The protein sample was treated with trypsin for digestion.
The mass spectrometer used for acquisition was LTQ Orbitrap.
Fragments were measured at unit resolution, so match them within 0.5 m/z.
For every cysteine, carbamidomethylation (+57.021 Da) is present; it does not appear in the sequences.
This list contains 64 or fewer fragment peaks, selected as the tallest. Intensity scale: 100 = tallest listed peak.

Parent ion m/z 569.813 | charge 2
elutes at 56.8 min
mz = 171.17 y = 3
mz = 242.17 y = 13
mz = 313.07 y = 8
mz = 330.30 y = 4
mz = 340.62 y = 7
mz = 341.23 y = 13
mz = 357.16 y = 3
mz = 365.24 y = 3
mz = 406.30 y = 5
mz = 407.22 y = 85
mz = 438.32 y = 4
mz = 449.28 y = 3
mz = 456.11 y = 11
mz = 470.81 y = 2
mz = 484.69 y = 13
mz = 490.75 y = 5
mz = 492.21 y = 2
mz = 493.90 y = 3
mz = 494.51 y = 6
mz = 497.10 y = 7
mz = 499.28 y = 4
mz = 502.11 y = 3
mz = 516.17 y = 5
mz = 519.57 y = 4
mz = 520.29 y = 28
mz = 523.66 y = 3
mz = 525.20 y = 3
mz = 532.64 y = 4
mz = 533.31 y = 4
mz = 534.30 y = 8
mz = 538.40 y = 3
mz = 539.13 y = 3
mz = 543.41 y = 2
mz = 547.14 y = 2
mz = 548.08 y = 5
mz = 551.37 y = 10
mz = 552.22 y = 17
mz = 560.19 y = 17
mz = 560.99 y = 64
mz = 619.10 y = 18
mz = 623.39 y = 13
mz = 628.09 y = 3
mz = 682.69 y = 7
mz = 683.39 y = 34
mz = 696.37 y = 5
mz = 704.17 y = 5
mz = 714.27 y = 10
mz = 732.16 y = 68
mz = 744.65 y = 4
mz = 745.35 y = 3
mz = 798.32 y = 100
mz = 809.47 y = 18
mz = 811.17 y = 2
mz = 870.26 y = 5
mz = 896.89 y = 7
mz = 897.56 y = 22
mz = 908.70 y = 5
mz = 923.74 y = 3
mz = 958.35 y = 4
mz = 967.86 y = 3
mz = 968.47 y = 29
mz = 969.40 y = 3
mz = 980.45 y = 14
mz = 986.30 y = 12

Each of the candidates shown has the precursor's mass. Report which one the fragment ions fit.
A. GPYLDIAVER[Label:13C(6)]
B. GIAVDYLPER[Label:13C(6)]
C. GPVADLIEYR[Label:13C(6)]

GIAVDYLPER[Label:13C(6)] (B).

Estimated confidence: confident
Annotation: y6 (798.32), y3 (407.22), prec-H2O 2+ (560.99), y5 (683.39), y8 (968.47), y4 (520.29), y7 (897.56), y8 2+ (484.69), b4 (341.23), b3 (242.17), b5 (456.11), b7-H2O (714.27), y8 M+1 (969.40), y7 2+ (449.28), b2 (171.17)